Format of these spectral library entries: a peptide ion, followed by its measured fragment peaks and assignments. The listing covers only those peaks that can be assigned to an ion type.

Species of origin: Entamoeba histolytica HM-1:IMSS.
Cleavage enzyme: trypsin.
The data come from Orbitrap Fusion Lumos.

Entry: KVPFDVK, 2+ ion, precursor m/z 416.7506
88.039[21] = imm D,
101.107[44] = a1,
120.081[437] = imm F,
129.102[1000] = y1-H2O,
130.086[73] = y1-NH3,
147.113[162] = y1,
200.176[18] = a2,
210.160[29] = b2-H2O,
211.144[36] = b2-NH3,
228.171[48] = b2,
246.181[165] = y2,
303.169[28] = y5^2+,
360.155[278] = int. PFD,
361.208[48] = y3,
459.224[98] = int. VPFD,
508.278[32] = y4,
587.318[31] = b5,
605.329[393] = y5,
704.397[51] = y6
ID confidence: almost certain

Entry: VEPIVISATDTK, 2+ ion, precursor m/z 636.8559
147.113[154] = y1,
183.149[970] = int. PI-CO,
185.165[104] = int. IV-CO,
201.123[516] = a2,
211.108[68] = b2-H2O,
211.144[719] = int. PI,
213.160[64] = int. IV,
229.118[352] = b2,
230.150[34] = y2-H2O,
248.160[263] = y2,
310.212[381] = int. PIV,
326.170[54] = b3,
363.188[47] = y3,
421.246[36] = b4-H2O,
423.296[60] = int. PIVI,
464.235[92] = y4,
510.328[39] = int. PIVIS,
522.800[332] = y10^2+,
535.272[118] = y5,
604.293[40] = y6-H2O,
622.304[477] = y6,
717.376[44] = y7-H2O,
735.387[649] = y7,
816.448[74] = y8-H2O,
834.456[1000] = y8,
947.540[250] = y9,
1026.579[37] = y10-H2O,
1044.592[487] = y10
ID confidence: almost certain

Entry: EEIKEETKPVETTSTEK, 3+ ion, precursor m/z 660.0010
169.133[397] = int. PV-CO,
197.128[206] = int. PV,
212.140[61] = int. TK-H2O,
230.150[158] = int. TK,
231.097[281] = a2,
241.082[137] = b2-H2O,
242.187[94] = int. IK,
258.145[129] = y2-H2O,
259.092[491] = b2,
276.156[50] = y2,
326.171[157] = int. PVE,
372.177[57] = b3,
377.204[66] = y3,
464.235[92] = y4,
488.238[49] = int. KEET,
496.250[705] = y9^2+,
500.272[56] = b4,
536.277[106] = y14^3+,
560.292[48] = y10^2+,
565.284[156] = y5,
573.974[72] = y15^3+,
601.322[85] = a5,
610.823[73] = y11^2+,
611.305[145] = b5-H2O,
629.315[87] = b5,
653.995[310] = precursor-H2O^3+,
654.329[476] = precursor-NH3^3+,
666.329[255] = y6,
730.861[86] = y13-H2O^2+,
739.866[212] = y13^2+,
740.352[178] = b6-H2O,
758.355[140] = b6,
777.359[129] = y7-H2O,
795.372[595] = y7,
803.909[231] = y14^2+,
841.394[140] = b7-H2O,
859.403[92] = b7,
860.453[113] = y15^2+,
894.437[297] = y8,
969.488[117] = b8-H2O,
973.481[60] = y9-H2O,
987.497[127] = b8,
991.491[1000] = y9
ID confidence: almost certain

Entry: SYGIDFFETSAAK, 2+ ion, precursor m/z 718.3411
171.113[37] = int. GI,
200.139[51] = y2-H2O,
201.124[26] = y2-NH3,
218.150[43] = y2,
221.092[21] = int. YG,
223.108[1000] = a2,
229.118[15] = int. ID,
235.108[31] = int. DF-CO,
251.103[271] = b2,
263.102[41] = int. DF,
277.118[31] = int. FE,
286.140[48] = int. GID,
289.187[37] = y3,
290.114[15] = b3-H2O,
295.144[16] = y6-NH3^2+,
308.124[392] = b3,
376.219[79] = y4,
378.166[19] = int. FET,
410.171[27] = int. DFF,
477.267[120] = y5,
518.224[21] = b5-H2O,
539.212[25] = int. DFFE,
588.297[19] = y6-H2O,
606.310[99] = y6,
753.377[169] = y7,
900.445[156] = y8,
997.460[26] = y9-H2O,
1015.472[407] = y9,
1128.554[50] = y10,
1167.567[20] = y11-H2O,
1185.578[292] = y11
ID confidence: almost certain